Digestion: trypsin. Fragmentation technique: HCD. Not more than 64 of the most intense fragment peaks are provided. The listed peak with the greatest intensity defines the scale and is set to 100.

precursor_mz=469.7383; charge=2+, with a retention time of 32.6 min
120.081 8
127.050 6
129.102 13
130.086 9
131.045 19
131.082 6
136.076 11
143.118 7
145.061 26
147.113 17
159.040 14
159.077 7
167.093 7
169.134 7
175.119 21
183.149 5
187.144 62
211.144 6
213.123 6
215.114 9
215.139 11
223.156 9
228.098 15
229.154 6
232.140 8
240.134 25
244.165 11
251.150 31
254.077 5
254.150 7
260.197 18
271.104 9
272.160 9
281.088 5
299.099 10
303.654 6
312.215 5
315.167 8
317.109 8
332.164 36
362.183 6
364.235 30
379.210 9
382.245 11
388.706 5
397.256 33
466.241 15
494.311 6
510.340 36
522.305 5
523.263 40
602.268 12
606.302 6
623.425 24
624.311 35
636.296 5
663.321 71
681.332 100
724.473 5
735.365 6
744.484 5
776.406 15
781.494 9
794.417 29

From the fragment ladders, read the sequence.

Precursor neutral mass is 937.462 Da (m/z 469.7383, charge state 2+).

The y-ion series, read from the C-terminus, with a start of 19.018 (water plus a proton):
y1 175.119: +156.101 = R
y2 232.140: +57.021 = G
y3 379.210: +147.070 = F
y4 466.241: +87.031 = S
y5 523.263: +57.022 = G
y6 624.311: +101.048 = T
y7 681.332: +57.021 = G
y8 794.417: +113.085 = L/I
Delta (MH+ - last y): 144.05 = possibly G + S

b ladder, starting at 1.007 for a proton, read from the N-terminus:
b 145.061: +144.054 = possibly G + S
b 315.167: +170.106 = possibly A + V, or G + L/I

Combined: (144.054 Da)LGTGSFGR. These steps give only the mass of each gap. L = Leu or Ile.

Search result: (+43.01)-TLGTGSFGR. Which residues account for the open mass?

(+43.01)-T weighs 144.053, for the gap of 144.054.
Total: 937.462 Da calculated, 937.462 Da from the precursor.

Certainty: confident
Matched peaks: y1 175.119, y2 232.140, y3 379.210, y4 466.241, y5 523.263, y6 624.311, y7 681.332, y8 794.417, b1 145.061, b3 315.167, y2-NH3 215.114, y3-NH3 362.183, y6-H2O 606.302, y6-H2O²⁺ 303.654, y7-H2O 663.321, y7-H2O²⁺ 332.164, y8-H2O 776.406, y8-H2O²⁺ 388.706, b2-H2O 240.134, GT-CO internal 131.082, GT internal 159.077, LGT-H2O internal 254.150, LGT internal 272.160, immonium F 120.081